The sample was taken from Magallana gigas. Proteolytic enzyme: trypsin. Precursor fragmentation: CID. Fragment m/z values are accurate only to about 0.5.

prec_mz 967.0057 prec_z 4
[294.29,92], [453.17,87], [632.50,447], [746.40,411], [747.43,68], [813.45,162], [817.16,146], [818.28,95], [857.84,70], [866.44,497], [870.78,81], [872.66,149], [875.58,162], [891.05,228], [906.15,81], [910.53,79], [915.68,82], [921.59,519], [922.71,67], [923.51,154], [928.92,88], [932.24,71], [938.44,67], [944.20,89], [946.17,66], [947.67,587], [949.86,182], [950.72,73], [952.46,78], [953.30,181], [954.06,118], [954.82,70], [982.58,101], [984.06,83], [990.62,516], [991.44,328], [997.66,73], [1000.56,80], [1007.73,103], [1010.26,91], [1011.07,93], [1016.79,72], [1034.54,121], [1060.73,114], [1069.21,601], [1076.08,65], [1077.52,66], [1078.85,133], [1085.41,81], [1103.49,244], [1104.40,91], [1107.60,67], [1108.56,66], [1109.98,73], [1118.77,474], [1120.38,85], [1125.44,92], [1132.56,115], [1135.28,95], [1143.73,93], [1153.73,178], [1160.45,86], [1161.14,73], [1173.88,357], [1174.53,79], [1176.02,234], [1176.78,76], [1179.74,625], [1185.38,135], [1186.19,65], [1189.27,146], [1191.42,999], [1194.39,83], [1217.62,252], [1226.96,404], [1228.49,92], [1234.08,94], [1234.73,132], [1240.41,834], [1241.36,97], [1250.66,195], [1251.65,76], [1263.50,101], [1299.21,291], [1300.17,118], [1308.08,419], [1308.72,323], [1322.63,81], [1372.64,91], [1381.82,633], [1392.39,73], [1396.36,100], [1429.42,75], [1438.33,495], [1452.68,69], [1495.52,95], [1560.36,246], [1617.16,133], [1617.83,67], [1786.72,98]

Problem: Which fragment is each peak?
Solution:
y2 294.29
y5 632.50
y6 746.40
y6 13C 747.43
y7 875.58
b15^2+ 891.05
b16-H2O^2+ 938.44
b16^2+ 947.67
y8 990.62
y8 13C 991.44
b19^2+ 1069.21
y9 1103.49
y9 13C 1104.40
b20^2+ 1118.77
b21^2+ 1176.02
y30^3+ 1179.74
y31^3+ or b22-H2O^2+ 1217.62
b22^2+ 1226.96
y10 1250.66
y10 13C 1251.65
b23-H2O^2+ 1299.21
b23^2+ 1308.08
b24^2+ 1381.82
b25-H2O^2+ 1429.42
b25^2+ 1438.33
b27^2+ 1560.36
b31^2+ 1786.72

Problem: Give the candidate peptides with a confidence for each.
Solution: TNIPFLLNVLQHDQFLSGVVDTYFIDENPQLFK
Certainty: 99%

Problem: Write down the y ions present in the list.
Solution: y2, y5, y6, y7, y8, y9, y10 and y30.

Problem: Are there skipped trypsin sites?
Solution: No.

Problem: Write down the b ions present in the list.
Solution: b15, b16, b19, b20, b21, b22, b23, b24, b25, b27 and b31.

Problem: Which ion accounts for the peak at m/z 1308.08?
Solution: The peak at m/z 1308.08 comes from b23^2+, that is, the first 23 residues (TNIPFLLNVLQHDQFLSGVVDTY), charge 2+.